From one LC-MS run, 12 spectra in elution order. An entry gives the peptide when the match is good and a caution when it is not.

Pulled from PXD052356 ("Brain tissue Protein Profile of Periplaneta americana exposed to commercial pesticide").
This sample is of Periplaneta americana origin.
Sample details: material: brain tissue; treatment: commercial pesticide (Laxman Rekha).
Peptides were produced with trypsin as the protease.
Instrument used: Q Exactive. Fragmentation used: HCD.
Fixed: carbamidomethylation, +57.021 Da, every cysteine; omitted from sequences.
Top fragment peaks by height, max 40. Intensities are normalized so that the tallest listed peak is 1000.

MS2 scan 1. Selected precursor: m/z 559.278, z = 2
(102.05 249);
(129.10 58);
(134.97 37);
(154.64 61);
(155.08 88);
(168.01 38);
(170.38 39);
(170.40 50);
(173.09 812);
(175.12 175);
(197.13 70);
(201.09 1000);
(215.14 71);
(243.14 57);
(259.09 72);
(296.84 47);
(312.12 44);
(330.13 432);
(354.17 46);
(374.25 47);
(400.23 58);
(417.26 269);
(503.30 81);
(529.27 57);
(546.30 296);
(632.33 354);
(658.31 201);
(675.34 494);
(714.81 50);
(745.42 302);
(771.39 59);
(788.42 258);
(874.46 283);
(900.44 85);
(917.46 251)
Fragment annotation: 175.12 y1 +R, 417.26 y3 +AK[Carbamyl], 546.30 y4 +E, 675.34 y5 +E, 788.42 y6 +L, 917.46 y7 +E, 201.09 b2 +AE, 330.13 b3 +E, 400.23 y3-17, 529.27 y4-17, 658.31 y5-17, 771.39 y6-17, 900.44 y7-17, 312.12 b3-18, 173.09 a2, 215.14 int EL-28, 243.14 int EL, 259.09 int EE, 102.05 imm. E
Putative peptide: AEELEEAK[Carbamyl]R
Estimated probability: 0.90
Monoisotopic mass: 1116.5411 Da
Share of listed intensity explained: 75%
Species: Periplaneta americana

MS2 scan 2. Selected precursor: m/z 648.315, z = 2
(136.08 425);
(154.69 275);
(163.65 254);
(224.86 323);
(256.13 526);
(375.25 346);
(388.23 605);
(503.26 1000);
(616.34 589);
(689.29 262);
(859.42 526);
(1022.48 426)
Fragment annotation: 388.23 y3 +NVR, 503.26 y4 +N[Deamidated], 616.34 y5 +L, 859.42 y7 +NE, 1022.48 y8 +Y, 256.13 b3-18, 136.08 imm. Y
Putative peptide: SSVYNELN[Deamidated]NVR
Estimated probability: 0.95
Monoisotopic mass: 1294.6153 Da
Share of listed intensity explained: 74%
Species: Periplaneta americana

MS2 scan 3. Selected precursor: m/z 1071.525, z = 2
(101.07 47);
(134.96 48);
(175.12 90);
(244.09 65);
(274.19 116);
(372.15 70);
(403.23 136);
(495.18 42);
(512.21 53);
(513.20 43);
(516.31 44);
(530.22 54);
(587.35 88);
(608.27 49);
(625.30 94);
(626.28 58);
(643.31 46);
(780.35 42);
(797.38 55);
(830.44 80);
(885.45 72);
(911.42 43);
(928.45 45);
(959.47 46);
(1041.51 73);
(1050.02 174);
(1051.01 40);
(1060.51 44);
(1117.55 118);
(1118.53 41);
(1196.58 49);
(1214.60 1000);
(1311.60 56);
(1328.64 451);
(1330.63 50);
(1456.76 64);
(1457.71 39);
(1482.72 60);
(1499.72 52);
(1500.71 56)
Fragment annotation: 175.12 y1 +R, 274.19 y2 +V, 403.23 y3 +E, 516.31 y4 +I, 587.35 y5 +A, 830.44 y7 +NE, 1117.55 y10 +GTE, 1214.60 y11 +P, 1328.64 y12 +N, 244.09 b2 +NE, 372.15 b3 +Q, 530.22 b5 +GT, 643.31 b6 +L, 928.45 b8 +K[Carbamyl]N, 1482.72 y13-17, 512.21 b5-18, 513.20 b5-17, 625.30 b6-18, 626.28 b6-17, 797.38 b7-17, 911.42 b8-17, 101.07 imm. Q
Putative peptide: NEQGTLK[Carbamyl]NPGTENEAIEVR
Estimated probability: 0.90
Monoisotopic mass: 2141.0349 Da
Share of listed intensity explained: 73%
Species: Periplaneta americana

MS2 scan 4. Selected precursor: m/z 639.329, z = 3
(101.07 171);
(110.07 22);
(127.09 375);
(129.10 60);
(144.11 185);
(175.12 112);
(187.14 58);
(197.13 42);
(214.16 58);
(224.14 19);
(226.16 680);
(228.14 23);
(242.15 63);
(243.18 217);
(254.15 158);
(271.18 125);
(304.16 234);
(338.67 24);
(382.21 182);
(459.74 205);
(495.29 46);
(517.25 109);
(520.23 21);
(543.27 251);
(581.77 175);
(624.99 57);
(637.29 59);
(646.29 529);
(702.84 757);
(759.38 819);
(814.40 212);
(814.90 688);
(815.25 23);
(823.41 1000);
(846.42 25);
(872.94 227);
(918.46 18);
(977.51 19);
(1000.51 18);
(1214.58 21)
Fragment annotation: 175.12 y1 +R, 304.16 y2 +E, 520.23 y4 +SE, 338.67 y5^2+ +R, 918.46 y7 +LE, 459.74 y7^2+, 517.25 y8^2+ +D, 581.77 y9^2+ +E, 646.29 y10^2+ +E, 702.84 y11^2+ +I, 759.38 y12^2+ +L, 823.41 y13^2+ +Q, 872.94 y14^2+ +V, 271.18 b2 +K[Carbamyl]V, 637.29 y10-18^2+, 814.40 y13-18^2+, 814.90 y13-17^2+, 254.15 b2-17, 127.09 b2-18^2+, 382.21 b3-17, 495.29 b4-17, 144.11 a1, 243.18 a2, 214.16 int QL-28, 228.14 int VQ, 242.15 int QL, 101.07 imm. Q
Putative peptide: K[Carbamyl]VQLIEEDLERSEER
Estimated probability: 0.90
Monoisotopic mass: 1914.9647 Da
Share of listed intensity explained: 84%

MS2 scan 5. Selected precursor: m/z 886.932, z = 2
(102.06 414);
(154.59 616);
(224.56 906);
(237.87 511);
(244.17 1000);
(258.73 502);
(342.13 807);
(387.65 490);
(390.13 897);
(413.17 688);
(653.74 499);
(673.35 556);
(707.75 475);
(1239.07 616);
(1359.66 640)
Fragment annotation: 244.17 y2 +PK, 673.35 y7, 342.13 b3 +DPE, 413.17 b4 +A, 102.06 imm. E
Putative peptide: DPEASEGGELILGGSDPK isolated at M+2
Estimated probability: 0.60

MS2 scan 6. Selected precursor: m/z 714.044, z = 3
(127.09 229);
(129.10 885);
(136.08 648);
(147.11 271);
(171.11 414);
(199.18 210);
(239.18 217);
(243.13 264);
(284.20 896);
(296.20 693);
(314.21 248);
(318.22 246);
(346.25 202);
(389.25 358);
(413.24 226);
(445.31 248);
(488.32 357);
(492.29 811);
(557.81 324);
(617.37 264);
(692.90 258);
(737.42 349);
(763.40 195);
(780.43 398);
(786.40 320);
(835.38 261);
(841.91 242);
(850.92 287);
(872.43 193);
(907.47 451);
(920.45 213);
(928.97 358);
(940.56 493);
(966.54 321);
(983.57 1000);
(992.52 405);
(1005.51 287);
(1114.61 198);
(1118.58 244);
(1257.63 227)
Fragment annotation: 147.11 y1 +K, 318.22 y2 +K[Carbamyl], 389.25 y3 +A, 488.32 y4 +V, 617.37 y5 +E, 780.43 y6 +Y, 872.43 y14^2+, 928.97 y15^2+ +L, 171.11 b2 +IG, 284.20 b3 +I, 1118.58 b10, 129.10 y1-18, 763.40 y6-17, 920.45 y15-17^2+, 413.24 int GILE, 136.08 imm. Y
Putative peptide: IGILEGEKYDLEYEVAK[Carbamyl]K
Estimated probability: 0.90
Monoisotopic mass: 2139.1100 Da
Share of listed intensity explained: 42%
Species: Periplaneta americana

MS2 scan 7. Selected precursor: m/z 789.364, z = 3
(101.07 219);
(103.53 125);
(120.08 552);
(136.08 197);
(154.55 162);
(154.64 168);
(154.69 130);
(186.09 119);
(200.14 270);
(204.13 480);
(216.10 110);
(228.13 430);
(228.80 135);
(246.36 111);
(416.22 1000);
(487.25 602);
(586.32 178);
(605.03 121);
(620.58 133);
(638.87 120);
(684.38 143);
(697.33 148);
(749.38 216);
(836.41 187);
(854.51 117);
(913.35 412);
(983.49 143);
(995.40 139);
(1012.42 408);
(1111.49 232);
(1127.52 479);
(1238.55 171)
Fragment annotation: 204.13 y2 +GK, 416.22 y4 +PD, 487.25 y5 +A, 586.32 y6 +V, 749.38 y7 +Y, 836.41 y8 +S, 983.49 y9 +F, 228.13 b2 +NL, 913.35 b9, 1012.42 b10 +V, 1111.49 b11 +V, 1238.55 y12-17, 995.40 b10-17, 200.14 a2, 186.09 int QG, 101.07 imm. Q, 120.08 imm. F, 136.08 imm. Y
Putative peptide: NLGPN[Deamidated]DDGEVVQGSFSYVAPDGK
Estimated probability: 0.80
Also possible: N[Deamidated]LGPNDDGEVVQGSFSYVAPDGK (0.05)
Species: Periplaneta americana

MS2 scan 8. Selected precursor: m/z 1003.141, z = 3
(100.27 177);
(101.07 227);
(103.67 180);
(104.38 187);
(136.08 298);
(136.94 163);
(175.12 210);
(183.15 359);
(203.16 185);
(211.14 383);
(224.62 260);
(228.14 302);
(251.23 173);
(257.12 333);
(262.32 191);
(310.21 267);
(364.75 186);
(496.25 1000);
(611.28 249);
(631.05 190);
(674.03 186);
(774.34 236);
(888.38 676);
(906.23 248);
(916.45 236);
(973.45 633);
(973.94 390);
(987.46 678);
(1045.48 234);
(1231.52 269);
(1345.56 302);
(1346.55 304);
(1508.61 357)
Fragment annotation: 175.12 y1 +R, 496.25 y4 +GTY, 611.28 y5 +D, 774.34 y6 +Y, 888.38 y7 +N, 987.46 y8 +V, 1231.52 y10 +N[Deamidated]E, 1345.56 y11 +N, 1508.61 y12 +Y, 973.45 y16^2+, 257.12 b3 +GAQ, 1045.48 b10-17, 101.07 a2, 183.15 int PI-28, 211.14 int PI, 228.14 int NL, 310.21 int VPI, 136.08 imm. Y
Putative peptide: GAQYSNLQTVPIVQYNN[Deamidated]EVNYDGTYR
Estimated probability: 0.80
Also possible: GAQYSNLQTVPIVQYN[Deamidated]NEVNYDGTYR (0.05)
Species: Periplaneta americana

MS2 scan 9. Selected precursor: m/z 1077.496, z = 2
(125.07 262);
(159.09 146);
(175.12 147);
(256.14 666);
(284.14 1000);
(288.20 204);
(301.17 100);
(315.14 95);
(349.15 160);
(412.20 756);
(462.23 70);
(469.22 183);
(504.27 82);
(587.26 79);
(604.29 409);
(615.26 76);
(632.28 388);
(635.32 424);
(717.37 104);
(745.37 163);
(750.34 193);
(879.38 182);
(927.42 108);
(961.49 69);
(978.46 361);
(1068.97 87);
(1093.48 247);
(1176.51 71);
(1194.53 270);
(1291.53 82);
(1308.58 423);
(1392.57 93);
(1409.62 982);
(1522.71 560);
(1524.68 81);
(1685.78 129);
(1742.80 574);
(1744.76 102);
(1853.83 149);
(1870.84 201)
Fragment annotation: 175.12 y1 +R, 288.20 y2 +L, 504.27 y4 +SE, 635.32 y5 +M, 750.34 y6 +D, 879.38 y7 +E, 978.46 y8 +V, 1093.48 y9 +D, 1194.53 y10 +T, 1308.58 y11 +N, 1409.62 y12 +T, 1522.71 y13 +I, 1685.78 y14 +Y, 1742.80 y15 +G, 1870.84 y16 +Q, 284.14 b2 +PW, 412.20 b3 +Q, 469.22 b4 +G, 632.28 b5 +Y, 745.37 b6 +I, 1853.83 y16-17, 927.42 y16-17^2+, 615.26 b5-17, 256.14 a2, 604.29 a5, 717.37 a6, 1068.97 precursor-17^2+, 315.14 int WQ, 349.15 int QGY, 462.23 int QGYI, 159.09 imm. W
Putative peptide: PWQGYITNTDVEDMSELR
Estimated probability: 0.99
Monoisotopic mass: 2152.9735 Da
Share of listed intensity explained: 91%

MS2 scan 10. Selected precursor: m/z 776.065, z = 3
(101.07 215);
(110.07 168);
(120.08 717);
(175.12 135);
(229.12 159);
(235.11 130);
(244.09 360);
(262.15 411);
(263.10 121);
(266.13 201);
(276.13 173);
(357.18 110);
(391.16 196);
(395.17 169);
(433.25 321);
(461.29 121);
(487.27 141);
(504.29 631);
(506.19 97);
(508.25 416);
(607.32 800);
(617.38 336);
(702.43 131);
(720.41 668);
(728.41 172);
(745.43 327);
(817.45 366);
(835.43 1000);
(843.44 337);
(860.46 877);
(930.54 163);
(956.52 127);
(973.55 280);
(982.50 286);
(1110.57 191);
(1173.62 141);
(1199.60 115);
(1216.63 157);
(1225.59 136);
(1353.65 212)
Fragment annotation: 175.12 y1 +R, 262.15 y2 +S, 433.25 y3 +K[Carbamyl], 504.29 y4 +A, 617.38 y5 +L, 745.43 y6 +Q, 860.46 y7 +D, 973.55 y8 +I, 1216.63 y10 +DQ, 266.13 b2 +HQ, 395.17 b3 +E, 508.25 b4 +I, 607.32 b5 +V, 720.41 b6 +I, 835.43 b7 +D, 982.50 b8 +F, 1110.57 b9 +Q, 1225.59 b10 +D, 1353.65 b11 +Q, 728.41 y6-17, 843.44 y7-17, 956.52 y8-17, 1199.60 y10-17, 229.12 int ID, 235.11 int DF-28, 244.09 int QD, 263.10 int DF, 276.13 int FQ, 357.18 int DQI, 391.16 int DFQ, 506.19 int DFQD, 101.07 imm. Q, 110.07 imm. H, 120.08 imm. F
Putative peptide: HQEIVIDFQDQIDQLAK[Carbamyl]SR
Estimated probability: 0.90
Monoisotopic mass: 2325.1713 Da
Share of listed intensity explained: 91%
Species: Periplaneta americana

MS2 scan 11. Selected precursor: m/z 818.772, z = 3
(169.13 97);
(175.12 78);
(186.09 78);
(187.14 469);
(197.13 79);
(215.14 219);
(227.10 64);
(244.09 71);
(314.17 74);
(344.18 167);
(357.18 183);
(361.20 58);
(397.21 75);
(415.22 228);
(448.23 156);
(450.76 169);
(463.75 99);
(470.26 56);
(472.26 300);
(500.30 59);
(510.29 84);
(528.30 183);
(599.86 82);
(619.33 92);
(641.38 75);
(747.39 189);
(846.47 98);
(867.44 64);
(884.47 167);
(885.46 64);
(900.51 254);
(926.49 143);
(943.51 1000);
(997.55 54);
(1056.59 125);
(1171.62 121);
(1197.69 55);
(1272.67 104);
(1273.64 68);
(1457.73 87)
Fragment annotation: 175.12 y1 +R, 361.20 y2 +W, 448.23 y3 +S, 619.33 y4 +K[Carbamyl], 747.39 y5 +Q, 943.51 y7 +PV, 472.26 y7^2+, 1056.59 y8 +L, 1171.62 y9 +D, 1272.67 y10 +T, 215.14 b2 +TL, 344.18 b3 +E, 415.22 b4 +A, 528.30 b5 +I, 641.38 b6 +L, 884.47 b8 +NE, 997.55 b9 +I, 926.49 y7-17, 463.75 y7-17^2+, 197.13 b2-18, 397.21 b4-18, 510.29 b5-18, 867.44 b8-17, 187.14 a2, 500.30 a5, 186.09 int GQ, 244.09 int NE, 314.17 int LEA, 357.18 int LNE, 470.26 int ILNE
Putative peptide: TLEAILNEIGQTDLPVQK[Carbamyl]SWR
Estimated probability: 0.90
Monoisotopic mass: 2453.2914 Da
Share of listed intensity explained: 82%
Species: Periplaneta americana

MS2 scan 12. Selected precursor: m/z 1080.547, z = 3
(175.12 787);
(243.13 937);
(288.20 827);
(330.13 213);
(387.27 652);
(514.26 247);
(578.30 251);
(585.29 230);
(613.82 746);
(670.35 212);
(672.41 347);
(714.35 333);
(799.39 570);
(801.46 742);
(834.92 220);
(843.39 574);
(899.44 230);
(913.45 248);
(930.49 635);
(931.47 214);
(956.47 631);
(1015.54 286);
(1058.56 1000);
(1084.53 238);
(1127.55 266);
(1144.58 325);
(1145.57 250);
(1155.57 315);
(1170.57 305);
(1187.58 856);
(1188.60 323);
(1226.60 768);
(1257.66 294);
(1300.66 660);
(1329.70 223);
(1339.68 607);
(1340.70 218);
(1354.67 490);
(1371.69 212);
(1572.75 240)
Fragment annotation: 175.12 y1 +R, 288.20 y2 +L, 387.27 y3 +V, 672.41 y5 +NK[Carbamyl], 801.46 y6 +E, 930.49 y7 +E, 1058.56 y8 +Q, 1187.58 y9 +E, 1300.66 y10 +L, 243.13 b2 +LE, 843.39 b7, 1084.53 b9 +LQ, 1155.57 b10 +A, 578.30 b10^2+, 613.82 b11^2+ +A, 670.35 b12^2+ +L, 799.39 b14^2+ +EE, 834.92 b15^2+ +A, 899.44 b16^2+ +E, 1170.57 y9-17, 585.29 y9-18^2+, 330.13 int EEA
Putative peptide: LEVEKDELQAALEEAEAALEQEENK[Carbamyl]VLR
Estimated probability: 0.90
Monoisotopic mass: 3238.6205 Da
Share of listed intensity explained: 65%
Species: Periplaneta americana